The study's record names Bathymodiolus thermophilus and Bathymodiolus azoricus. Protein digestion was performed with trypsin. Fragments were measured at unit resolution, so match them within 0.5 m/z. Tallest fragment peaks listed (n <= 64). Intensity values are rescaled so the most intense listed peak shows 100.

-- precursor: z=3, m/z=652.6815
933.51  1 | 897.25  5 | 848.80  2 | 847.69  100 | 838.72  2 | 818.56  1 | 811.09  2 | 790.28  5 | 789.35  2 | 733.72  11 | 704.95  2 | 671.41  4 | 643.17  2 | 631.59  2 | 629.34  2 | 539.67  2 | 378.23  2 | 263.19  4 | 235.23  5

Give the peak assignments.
{"235.23": "a2", "263.19": "b2", "378.23": "b3", "671.41": "y5", "733.72": "y12(2+)", "790.28": "y13(2+)", "847.69": "y14(2+)", "897.25": "y15(2+)", "933.51": "y7"}

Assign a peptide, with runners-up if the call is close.
YVDLGFSIKDFPQWLK (confidence 0.99)

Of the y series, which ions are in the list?
y5, y7, y12, y13, y14 and y15.

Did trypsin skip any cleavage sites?
Missed after K9; count 1.

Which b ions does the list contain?
b2 and b3.